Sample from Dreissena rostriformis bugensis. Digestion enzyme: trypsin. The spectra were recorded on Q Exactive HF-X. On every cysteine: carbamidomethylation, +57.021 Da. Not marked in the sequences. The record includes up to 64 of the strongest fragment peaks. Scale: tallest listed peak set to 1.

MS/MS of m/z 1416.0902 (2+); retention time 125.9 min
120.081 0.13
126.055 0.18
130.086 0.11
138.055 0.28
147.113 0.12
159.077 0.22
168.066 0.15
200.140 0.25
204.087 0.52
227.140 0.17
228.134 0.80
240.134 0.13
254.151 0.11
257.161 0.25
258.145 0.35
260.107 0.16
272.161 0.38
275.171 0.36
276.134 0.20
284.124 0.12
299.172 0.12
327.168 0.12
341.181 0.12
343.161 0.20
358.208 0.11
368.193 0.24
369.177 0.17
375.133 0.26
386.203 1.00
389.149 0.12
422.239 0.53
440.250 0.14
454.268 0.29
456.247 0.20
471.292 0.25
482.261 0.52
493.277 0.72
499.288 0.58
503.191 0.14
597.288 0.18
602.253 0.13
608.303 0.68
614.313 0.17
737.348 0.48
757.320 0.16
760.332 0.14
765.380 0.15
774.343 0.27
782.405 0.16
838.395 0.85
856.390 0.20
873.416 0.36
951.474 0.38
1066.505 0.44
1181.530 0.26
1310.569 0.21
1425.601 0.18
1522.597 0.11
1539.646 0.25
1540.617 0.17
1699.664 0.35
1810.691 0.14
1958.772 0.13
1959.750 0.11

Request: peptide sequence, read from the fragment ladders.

The precursor has m/z 1416.0902 and charge 2+, which gives a neutral mass of 2830.166 Da.

From a start of water plus a proton (19.018), the y ions read from the C-terminal end:
y1 147.113: +128.095 = K
y2 275.171: +128.058 = Q
y3 422.239: +147.068 = F
y4 493.277: +71.038 = A
y5 608.303: +115.026 = D
y6 737.348: +129.045 = E
y7 838.395: +101.047 = T
y8 951.474: +113.079 = L/I
y9 1066.505: +115.031 = D
y10 1181.530: +115.025 = D
y11 1310.569: +129.039 = E
y12 1425.601: +115.032 = D
y13 1539.646: +114.045 = N
y14 1699.664: +160.018 = C(+57.02)
y16 1958.772: +259.108 = perhaps C(+57.02) + V, or M + Q (order unknown)
How far from the last y ion to MH+? 872.40 = a gap that this step does not resolve

The b-ion series, read from the N-terminus, with a start of 1.007 (one proton):
b2 159.077: +158.070 = perhaps A + S, or G + T (order unknown)
b3 272.161: +113.084 = L/I
b4 386.203: +114.042 = N
b5 499.288: +113.085 = L/I
b6 614.313: +115.025 = D
b7 774.343: +160.030 = C(+57.02)
b8 873.416: +99.073 = V

Sequence with mass gaps: [158.070 Da]LNLDCV[259.108 Da]CNDEDDLTEDAFQK. Leu and Ile weigh the same, so both are written L.

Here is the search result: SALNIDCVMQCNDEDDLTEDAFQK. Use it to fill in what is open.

158.070 Da is SA, whose residues add up to 158.069.
259.108 Da is MQ, whose residues add up to 259.099.
The peptide's calculated mass is 2830.173 Da.

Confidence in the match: confident, 99%
Fragment annotation:
  147.113 y1
  275.171 y2
  422.239 y3
  493.277 y4
  608.303 y5
  737.348 y6
  838.395 y7
  951.474 y8
  1066.505 y9
  1181.530 y10
  1310.569 y11
  1425.601 y12
  1539.646 y13
  1699.664 y14
  1958.772 y16
  159.077 b2
  272.161 b3
  386.203 b4
  499.288 b5
  614.313 b6
  774.343 b7
  873.416 b8
  130.086 y1-NH3
  257.161 y2-H2O
  258.145 y2-NH3
  1810.691 y15-NH3
  254.151 b3-H2O
  368.193 b4-H2O
  369.177 b4-NH3
  482.261 b5-NH3
  597.288 b6-NH3
  757.320 b7-NH3
  856.390 b8-NH3
  358.208 a4
  471.292 a5
  200.140 internal LN-CO
  228.134 internal LN
  260.107 internal CV
  276.134 internal FQ
  299.172 internal ALN
  343.161 internal NID
  375.133 internal DCV
  389.149 internal IDC
  456.247 internal LNID
  503.191 internal NIDC
  120.081 Imm-F